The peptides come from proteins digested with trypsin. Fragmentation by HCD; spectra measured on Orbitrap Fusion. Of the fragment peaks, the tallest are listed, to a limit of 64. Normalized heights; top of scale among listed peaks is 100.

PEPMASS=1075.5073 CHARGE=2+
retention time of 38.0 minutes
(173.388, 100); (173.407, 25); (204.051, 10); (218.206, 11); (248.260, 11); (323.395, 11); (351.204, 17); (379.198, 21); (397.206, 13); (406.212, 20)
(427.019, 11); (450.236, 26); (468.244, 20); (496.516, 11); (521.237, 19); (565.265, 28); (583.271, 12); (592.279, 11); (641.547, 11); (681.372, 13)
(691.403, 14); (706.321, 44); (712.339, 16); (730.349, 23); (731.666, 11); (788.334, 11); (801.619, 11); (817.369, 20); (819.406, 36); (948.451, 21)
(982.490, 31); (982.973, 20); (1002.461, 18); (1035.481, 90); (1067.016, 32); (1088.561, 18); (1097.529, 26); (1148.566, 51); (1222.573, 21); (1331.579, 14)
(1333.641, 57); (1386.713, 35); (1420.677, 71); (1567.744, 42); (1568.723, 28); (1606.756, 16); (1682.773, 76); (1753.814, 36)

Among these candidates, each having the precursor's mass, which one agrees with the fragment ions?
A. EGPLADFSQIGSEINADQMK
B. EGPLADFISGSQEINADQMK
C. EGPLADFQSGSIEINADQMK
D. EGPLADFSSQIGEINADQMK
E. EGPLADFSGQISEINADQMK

(E)
b and y ions matched to peaks: 18 for A, 15 for B, 17 for C, 17 for D and 20 for E.

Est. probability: 99%
Peak identities: 379.198 b4-H2O; 397.206 b4; 406.212 y3; 450.236 b5-H2O; 468.244 b5; 521.237 y4; 565.265 b6-H2O; 583.271 b6; 592.279 y5; 706.321 y6; 712.339 b7-H2O; 730.349 b7; 817.369 b8; 819.406 y7; 948.451 y8; 982.490 y18++; 1002.461 b10; 1035.481 y9; 1097.529 b11-H2O; 1148.566 y10; 1333.641 y12; 1420.677 y13; 1567.744 y14; 1682.773 y15; 1753.814 y16